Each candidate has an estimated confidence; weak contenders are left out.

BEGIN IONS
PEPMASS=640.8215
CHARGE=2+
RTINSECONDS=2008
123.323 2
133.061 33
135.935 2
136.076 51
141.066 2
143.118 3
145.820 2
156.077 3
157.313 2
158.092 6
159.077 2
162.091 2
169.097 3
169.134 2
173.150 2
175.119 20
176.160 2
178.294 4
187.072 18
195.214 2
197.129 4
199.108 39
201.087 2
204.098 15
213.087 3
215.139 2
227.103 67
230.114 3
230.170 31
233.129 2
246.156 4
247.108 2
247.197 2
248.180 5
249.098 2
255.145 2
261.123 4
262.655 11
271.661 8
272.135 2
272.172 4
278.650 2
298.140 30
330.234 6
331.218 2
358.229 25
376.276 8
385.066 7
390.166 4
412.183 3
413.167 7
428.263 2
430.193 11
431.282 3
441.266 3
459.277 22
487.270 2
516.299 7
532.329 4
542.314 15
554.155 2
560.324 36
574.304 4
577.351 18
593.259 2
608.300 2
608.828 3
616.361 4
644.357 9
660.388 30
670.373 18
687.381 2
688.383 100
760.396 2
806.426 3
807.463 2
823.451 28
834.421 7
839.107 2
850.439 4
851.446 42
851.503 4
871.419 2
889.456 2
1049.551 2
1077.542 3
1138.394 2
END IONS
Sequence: [TMT6plex]-QTTQYPEAN
Confidence: 99%
Modified residues: a TMT 6/10/11-plex tag on the N-terminus
Theoretical neutral mass: 1279.6247 Da
Precursor mass error: +2.9 ppm
Intensity explained: 76%
Bonds covered: 7 of 8
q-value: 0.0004
Precursor neutral mass: 1279.628 Da
Stretches of unproven order: P6-E7
Peaks accounted for: 133.06 is y1 | 204.10 is y2 | 430.19 is y4 | 593.26 is y5 | 358.23 is b1 | 459.28 is b2 | 560.32 is b3 | 688.38 is b4 | 851.45 is b5 | 1077.54 is b7 | 187.07 is y2-NH3 | 412.18 is y4-H2O | 413.17 is y4-NH3 | 441.27 is b2-H2O | 542.31 is b3-H2O | 670.37 is b4-H2O | 834.42 is b5-NH3 | 330.23 is a1 | 431.28 is a2 | 532.33 is a3 | 660.39 is a4 | 823.45 is a5 | 1049.55 is a7 | 199.11 is internal-PE-CO | 201.09 is internal-EA | 227.10 is internal-PE | 230.11 is internal-TQ | 233.13 is internal-YP-CO | 261.12 is internal-YP | 298.14 is internal-PEA | 390.17 is internal-YPE | 136.08 is imm. Y | 230.17 is cleaved tag

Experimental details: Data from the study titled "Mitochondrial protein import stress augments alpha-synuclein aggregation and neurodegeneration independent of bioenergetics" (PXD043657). Origin (species): Mus musculus. Recorded for this sample: material: spinal cord, Triton X-100 insoluble fraction; extract: 0.5% Triton X-100 insoluble fraction. Enzyme used for proteolysis: trypsin. Instrument used: Orbitrap Fusion Lumos.